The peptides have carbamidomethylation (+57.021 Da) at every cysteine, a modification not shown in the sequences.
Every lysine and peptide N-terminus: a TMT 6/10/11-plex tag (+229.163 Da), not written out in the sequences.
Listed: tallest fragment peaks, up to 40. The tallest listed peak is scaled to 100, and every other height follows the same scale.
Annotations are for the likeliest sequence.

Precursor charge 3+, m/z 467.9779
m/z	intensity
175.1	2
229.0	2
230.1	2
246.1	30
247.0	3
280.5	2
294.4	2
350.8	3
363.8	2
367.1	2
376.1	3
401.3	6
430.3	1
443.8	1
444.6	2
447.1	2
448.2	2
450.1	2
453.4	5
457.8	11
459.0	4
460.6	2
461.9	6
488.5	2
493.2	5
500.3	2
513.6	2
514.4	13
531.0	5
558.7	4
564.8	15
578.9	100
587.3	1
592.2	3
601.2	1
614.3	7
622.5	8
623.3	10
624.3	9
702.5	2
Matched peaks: [(175.1, "y1"), (246.1, "y2"), (294.4, "b1 2+"), (350.8, "b2 2+"), (401.3, "b3 2+"), (457.8, "b4 2+"), (514.4, "b5 2+"), (578.9, "b6 2+")]
Potential peptides:
#1 KLTLLEAR | high, 99%
Elemental formula: C58[13C]8H118N14[15N]2O16 | Intensity explained: 58% | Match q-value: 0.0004 | Protein: Hyaluronan and proteoglycan link protein 3 (Hapln3, Q80WM5) | Protein positions: 276-283 | Order taken from the database: none

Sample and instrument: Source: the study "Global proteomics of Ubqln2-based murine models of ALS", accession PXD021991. The study's record names Homo sapiens and Mus musculus. Digestion was done with trypsin. The technique used to fragment the peptides was CID. Fragment m/z values are accurate only to about 0.5.